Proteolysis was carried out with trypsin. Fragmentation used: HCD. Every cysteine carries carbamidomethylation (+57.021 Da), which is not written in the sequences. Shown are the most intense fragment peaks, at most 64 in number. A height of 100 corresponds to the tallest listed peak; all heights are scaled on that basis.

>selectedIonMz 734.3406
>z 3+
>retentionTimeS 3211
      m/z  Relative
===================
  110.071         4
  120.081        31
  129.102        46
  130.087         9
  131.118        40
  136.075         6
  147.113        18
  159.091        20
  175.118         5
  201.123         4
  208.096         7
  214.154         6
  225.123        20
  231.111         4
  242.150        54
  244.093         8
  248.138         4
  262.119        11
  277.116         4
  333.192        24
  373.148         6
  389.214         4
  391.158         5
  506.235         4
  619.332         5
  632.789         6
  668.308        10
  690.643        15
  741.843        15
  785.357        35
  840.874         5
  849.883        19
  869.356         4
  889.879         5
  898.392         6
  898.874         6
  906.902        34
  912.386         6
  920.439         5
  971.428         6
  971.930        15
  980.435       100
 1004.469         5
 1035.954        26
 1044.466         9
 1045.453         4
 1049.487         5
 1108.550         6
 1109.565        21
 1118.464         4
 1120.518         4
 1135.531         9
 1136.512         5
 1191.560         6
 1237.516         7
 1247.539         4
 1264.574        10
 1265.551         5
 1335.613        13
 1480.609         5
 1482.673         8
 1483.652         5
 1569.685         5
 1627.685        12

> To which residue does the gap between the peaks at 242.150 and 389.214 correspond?
Here the gap is 147.064, a match for phenylalanine (F) with its residue mass of 147.068.

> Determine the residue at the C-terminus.
Lysine, symbol K.

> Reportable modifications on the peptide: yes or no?
No modifications to list.

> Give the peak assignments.
y(16)^2+ at 980.435; b(2) at 242.150; y(1)-H2O at 129.102; y(13)^2+ at 785.357; y(15)^2+ at 906.902; imm F at 120.081; y(17)-NH3^2+ at 1035.954; y(2) at 333.192; imm W at 159.091; b(2)-NH3 at 225.123; y(14)^2+ at 849.883; y(1) at 147.113; y(16)-NH3^2+ at 971.930; y(12)^2+ at 741.843; y(11) at 1335.613; internal FN at 262.119; y(11)^2+ at 668.308; y(10) at 1264.574; y(17)^2+ at 1044.466; y(9) at 1135.531; y(1)-NH3 at 130.087; internal NE at 244.093; y(12) at 1482.673; y(10)^2+ at 632.789; y(16)-H2O^2+ at 971.428; y(15)-NH3^2+ at 898.392; internal FNE-H2O at 373.148; a(2) at 214.154; internal FNE at 391.158; y(14)-H2O^2+ at 840.874; y(10)-NH3 at 1247.539; b(3) at 389.214

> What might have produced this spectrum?
IQFNESFAEMNRGTNEWK
Reliability: 99%

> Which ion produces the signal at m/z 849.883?
What appears at m/z 849.883 is y(14)^2+, namely the last 14 residues (ESFAEMNRGTNEWK), charge 2+.

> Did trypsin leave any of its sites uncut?
Missed sites: 1, after R12.